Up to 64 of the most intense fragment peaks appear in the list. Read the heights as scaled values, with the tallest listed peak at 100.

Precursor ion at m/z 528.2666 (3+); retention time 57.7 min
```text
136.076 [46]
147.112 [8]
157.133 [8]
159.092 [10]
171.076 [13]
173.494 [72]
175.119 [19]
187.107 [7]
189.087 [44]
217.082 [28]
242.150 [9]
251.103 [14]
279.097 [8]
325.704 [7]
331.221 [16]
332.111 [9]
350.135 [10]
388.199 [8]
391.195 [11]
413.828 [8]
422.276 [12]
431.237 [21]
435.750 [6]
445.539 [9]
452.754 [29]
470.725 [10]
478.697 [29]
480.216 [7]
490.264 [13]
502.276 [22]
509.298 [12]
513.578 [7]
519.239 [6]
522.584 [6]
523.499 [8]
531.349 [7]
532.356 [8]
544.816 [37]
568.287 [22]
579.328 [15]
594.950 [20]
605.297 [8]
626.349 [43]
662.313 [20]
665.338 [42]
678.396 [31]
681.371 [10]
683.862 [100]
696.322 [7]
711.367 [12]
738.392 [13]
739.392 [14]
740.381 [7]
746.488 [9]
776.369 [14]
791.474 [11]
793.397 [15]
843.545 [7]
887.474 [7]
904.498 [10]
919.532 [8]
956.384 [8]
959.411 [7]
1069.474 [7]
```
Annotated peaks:
y1: 175.119
y2: 331.221
y7: 904.498
y7^2: 452.754
y8^2: 509.298
y9^2: 544.816
y10^2: 626.349
y11^2: 683.862
b2: 217.082
b3: 332.111
y7-NH3: 887.474
b12-NH3^2: 696.322
a2: 189.087
DYA internal: 350.135
Imm-Y: 136.076
Leading candidate: SEDYALPVYVDRR [99%]
Mods: none
Molecular formula: C70H107N19O23
Matched intensity: 39%
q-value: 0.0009
Neutral mass: 1581.778 Da
Order taken from the database: S1-E2, P7-D11

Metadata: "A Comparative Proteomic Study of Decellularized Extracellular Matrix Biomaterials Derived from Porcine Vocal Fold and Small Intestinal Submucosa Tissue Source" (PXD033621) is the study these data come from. organism=Sus scrofa. The digestion used trypsin. Instrument of acquisition: Orbitrap Fusion.